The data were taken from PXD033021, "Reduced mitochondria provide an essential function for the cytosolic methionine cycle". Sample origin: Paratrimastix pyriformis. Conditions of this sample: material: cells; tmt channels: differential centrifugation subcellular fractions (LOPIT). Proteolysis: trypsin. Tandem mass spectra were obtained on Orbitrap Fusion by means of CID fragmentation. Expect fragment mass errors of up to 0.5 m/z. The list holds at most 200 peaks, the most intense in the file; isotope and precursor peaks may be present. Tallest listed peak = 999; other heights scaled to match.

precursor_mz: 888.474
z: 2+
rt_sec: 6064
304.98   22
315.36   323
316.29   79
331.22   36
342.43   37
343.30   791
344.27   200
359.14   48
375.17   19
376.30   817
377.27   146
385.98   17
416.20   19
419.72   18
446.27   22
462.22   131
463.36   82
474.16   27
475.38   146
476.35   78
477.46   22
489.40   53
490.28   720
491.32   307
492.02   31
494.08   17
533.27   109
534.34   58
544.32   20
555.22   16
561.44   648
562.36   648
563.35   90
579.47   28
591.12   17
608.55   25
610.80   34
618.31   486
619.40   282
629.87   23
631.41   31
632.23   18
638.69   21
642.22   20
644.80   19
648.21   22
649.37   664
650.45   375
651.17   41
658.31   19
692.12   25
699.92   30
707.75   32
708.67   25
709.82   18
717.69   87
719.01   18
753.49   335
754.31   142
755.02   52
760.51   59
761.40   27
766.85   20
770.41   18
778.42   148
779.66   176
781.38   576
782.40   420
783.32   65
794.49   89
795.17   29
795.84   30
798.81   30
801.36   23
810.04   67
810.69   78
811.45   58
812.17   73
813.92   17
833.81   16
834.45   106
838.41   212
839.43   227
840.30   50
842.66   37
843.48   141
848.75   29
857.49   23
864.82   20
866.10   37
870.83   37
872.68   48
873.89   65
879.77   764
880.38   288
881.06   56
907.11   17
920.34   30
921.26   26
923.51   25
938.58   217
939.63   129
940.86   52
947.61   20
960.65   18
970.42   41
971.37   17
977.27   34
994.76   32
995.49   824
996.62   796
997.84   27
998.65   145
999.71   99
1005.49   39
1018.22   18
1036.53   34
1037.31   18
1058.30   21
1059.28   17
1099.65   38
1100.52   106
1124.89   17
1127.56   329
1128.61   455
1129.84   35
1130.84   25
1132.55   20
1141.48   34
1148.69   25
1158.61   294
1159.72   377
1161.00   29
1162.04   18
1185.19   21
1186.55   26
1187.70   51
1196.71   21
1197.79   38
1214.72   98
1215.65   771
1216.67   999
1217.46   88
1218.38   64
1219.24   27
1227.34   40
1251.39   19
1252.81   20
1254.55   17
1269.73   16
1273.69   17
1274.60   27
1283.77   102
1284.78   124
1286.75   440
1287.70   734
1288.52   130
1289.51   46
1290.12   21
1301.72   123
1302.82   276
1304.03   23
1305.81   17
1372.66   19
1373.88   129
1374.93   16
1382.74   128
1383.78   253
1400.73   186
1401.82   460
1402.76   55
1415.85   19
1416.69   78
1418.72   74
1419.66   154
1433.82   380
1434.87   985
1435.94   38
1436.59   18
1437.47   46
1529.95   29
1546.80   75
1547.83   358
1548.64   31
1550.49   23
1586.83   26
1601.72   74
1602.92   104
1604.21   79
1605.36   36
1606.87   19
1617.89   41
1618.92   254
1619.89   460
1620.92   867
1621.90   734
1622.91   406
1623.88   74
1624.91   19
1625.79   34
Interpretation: (tmt)-LFAGYGC(cam)ESSVK(tmt) (99%)
PTMs: a TMT 6/10/11-plex tag on the N-terminus, carbamidomethylation on C7 and a TMT 6/10/11-plex tag on K12
Explained intensity: 44%
Backbone bonds with an ion: 11 of 11
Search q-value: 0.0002
Protein: NADH-dependent butanol dehydrogenase A (PAPYR_276, A0ABQ8UVA6)
Species: Paratrimastix pyriformis
Identified fragments: 315.36 = a(1); 343.30 = b(1); 376.30 = y(1); 377.27 = y(1) 13C; 462.22 = a(2); 475.38 = y(2); 490.28 = b(2); 491.32 = b(2) 13C; 533.27 = a(3); 561.44 = b(3); 562.36 = y(3); 563.35 = y(3) 13C; 618.31 = b(4); 631.41 = y(4)-H2O; 649.37 = y(4); 717.69 = y(11)(2+); 753.49 = a(5); 760.51 = y(5)-H2O; 778.42 = y(5); 781.38 = b(5); 838.41 = b(6); 879.77 = precursor-H2O(2+); 938.58 = y(6); 939.63 = y(6) 13C; 995.49 = y(7); 998.65 = b(7); 999.71 = b(7) 13C; 1127.56 = b(8); 1158.61 = y(8); 1186.55 = a(9); 1214.72 = b(9); 1215.65 = y(9); 1286.75 = y(10); 1301.72 = b(10); 1382.74 = b(11)-H2O; 1400.73 = b(11); 1416.69 = y(11)-NH3; 1433.82 = y(11)